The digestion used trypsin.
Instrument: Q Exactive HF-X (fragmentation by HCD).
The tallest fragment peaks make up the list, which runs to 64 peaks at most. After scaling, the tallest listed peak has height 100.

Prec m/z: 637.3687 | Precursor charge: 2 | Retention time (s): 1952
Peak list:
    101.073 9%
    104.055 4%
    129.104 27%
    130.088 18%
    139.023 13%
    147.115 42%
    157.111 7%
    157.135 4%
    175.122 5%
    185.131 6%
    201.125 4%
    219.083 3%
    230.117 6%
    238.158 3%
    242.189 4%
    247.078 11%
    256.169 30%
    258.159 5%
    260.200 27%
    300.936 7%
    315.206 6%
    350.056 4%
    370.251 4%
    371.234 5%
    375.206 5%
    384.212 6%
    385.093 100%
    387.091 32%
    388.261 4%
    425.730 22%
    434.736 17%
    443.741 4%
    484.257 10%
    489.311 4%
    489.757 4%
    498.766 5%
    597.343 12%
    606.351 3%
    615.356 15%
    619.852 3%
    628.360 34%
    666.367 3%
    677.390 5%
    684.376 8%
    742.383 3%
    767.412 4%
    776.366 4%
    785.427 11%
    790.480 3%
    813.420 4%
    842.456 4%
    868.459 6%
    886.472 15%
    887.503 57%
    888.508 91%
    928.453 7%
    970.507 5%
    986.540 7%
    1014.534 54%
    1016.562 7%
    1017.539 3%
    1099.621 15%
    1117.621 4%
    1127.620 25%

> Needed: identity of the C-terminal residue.
Residue: lysine (K).

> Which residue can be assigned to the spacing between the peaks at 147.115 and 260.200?
The gap equals 113.085 and corresponds to leucine or isoleucine (L/I), which has a residue mass of 113.084.

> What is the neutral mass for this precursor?
Mass (neutral) 1272.723 Da, computed as (m/z − 1.00728) × 2.

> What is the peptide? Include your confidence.
- RTPEISTTQIK	99%

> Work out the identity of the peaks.
- 101.073: Q immonium
- 129.104: y1-H2O
- 130.088: y1-NH3
- 147.115: y1
- 242.189: y2-H2O
- 258.159: b2
- 260.200: y2
- 370.251: y3-H2O
- 371.234: y3-NH3
- 384.212: b7-H2O 2+
- 388.261: y3
- 434.736: b8-H2O 2+
- 443.741: b8 2+
- 484.257: b4
- 489.311: y4
- 498.766: b9-H2O 2+
- 597.343: b5
- 628.360: parent-H2O 2+
- 666.367: b6-H2O
- 677.390: y6
- 684.376: b6
- 767.412: b7-H2O
- 785.427: b7
- 790.480: y7
- 868.459: b8-H2O
- 886.472: b8
- 986.540: a9
- 1014.534: b9
- 1099.621: y10-H2O
- 1117.621: y10
- 1127.620: b10

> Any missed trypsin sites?
It contains 1, located after R1.

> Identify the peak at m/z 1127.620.
Assignment for m/z 1127.620: b10, i.e. the first 10 residues (RTPEISTTQI), charge 1+.